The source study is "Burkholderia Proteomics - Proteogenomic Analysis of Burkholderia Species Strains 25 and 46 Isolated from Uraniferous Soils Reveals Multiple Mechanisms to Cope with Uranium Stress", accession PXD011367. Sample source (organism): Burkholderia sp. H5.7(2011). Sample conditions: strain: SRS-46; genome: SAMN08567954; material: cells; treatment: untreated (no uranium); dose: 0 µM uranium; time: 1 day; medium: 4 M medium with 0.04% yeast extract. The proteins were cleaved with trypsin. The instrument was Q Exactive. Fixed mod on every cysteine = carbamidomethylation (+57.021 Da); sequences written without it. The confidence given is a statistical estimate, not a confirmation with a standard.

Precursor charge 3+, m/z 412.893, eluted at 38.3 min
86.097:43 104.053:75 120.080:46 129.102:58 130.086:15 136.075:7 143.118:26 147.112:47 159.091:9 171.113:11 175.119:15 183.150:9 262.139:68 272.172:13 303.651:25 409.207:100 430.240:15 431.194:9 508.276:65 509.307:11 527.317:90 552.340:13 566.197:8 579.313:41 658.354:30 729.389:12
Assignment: KVLADMAVFDK [0.99]
Modifications: none; Monoisotopic mass: 1235.6584 Da; Matched intensity: 87%; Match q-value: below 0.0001; Source protein: Large ribosomal subunit protein bL20 (rplT, A0A081VDL1); Location: 93-103; Precursor neutral mass: 1235.657 Da; Residues the ladder does not order: K1-D5
Fragment annotation:
86.097 43 imm. L/I
104.053 75 imm. M
120.080 46 imm. F
129.102 58 y1-H2O
130.086 15 y1-NH3
136.075 7 unknown
143.118 26 internal AV-CO
147.112 47 y1
159.091 9 unknown
171.113 11 internal AV
175.119 15 unknown
183.150 9 unknown
262.139 68 y2
272.172 13 unknown
303.651 25 unknown
409.207 100 y3
430.240 15 unknown
431.194 9 internal LADM
508.276 65 y4
509.307 11 b5-H2O
527.317 90 b5
552.340 13 unknown
566.197 8 unknown
579.313 41 y5
658.354 30 b6
729.389 12 b7